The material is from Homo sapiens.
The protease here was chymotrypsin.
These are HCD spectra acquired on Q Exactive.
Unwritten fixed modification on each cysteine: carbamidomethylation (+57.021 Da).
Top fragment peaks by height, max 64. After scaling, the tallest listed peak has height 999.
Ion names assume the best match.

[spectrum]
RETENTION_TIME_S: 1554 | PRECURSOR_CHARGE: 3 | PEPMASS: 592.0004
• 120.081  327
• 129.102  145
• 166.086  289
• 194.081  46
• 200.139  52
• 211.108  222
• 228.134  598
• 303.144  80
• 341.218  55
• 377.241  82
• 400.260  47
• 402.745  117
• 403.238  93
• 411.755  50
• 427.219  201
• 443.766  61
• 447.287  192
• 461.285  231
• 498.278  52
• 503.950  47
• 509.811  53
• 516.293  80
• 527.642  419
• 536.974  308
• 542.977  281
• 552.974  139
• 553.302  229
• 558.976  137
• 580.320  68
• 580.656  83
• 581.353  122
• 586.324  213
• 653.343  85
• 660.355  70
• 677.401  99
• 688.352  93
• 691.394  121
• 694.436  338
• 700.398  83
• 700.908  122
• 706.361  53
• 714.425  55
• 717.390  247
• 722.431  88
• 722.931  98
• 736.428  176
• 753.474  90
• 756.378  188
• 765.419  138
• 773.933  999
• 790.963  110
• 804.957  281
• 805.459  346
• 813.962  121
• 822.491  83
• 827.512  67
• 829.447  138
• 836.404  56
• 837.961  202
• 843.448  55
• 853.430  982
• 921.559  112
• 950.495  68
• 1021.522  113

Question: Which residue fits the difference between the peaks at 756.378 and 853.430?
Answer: It works out to 97.052, which fits proline (P) (residue mass 97.053).

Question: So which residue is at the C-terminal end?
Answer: The residue is phenylalanine (F).

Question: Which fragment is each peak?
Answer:
m/z 166.086: y(1)+
m/z 303.144: y(2)+
m/z 756.378: y(6)+
m/z 853.430: y(7)+
m/z 427.219: y(7)++
m/z 1021.522: y(9)+
m/z 653.343: y(11)++
m/z 717.390: y(12)++
m/z 773.933: y(13)++
m/z 516.293: y(13)+++
m/z 837.961: y(14)++
m/z 558.976: y(14)+++
m/z 228.134: b(2)+
m/z 341.218: b(3)+
m/z 753.474: b(6)+
m/z 377.241: b(6)++
m/z 921.559: b(8)+
m/z 461.285: b(8)++
m/z 509.811: b(9)++
m/z 700.908: b(12)++
m/z 736.428: b(13)++
m/z 804.957: b(14)++
m/z 836.404: y(7)-NH3+
m/z 765.419: y(13)-NH3++
m/z 829.447: y(14)-NH3++
m/z 211.108: b(2)-NH3+
m/z 200.139: a(2)+
m/z 586.324: parent-NH3+++
m/z 688.352: int. PPREAH
m/z 120.081: imm. F
m/z 805.459: b(14)++ isotope

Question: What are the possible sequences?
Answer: VQLKRQPAPPREAHF
Confidence: 0.99
Not ruled out: none found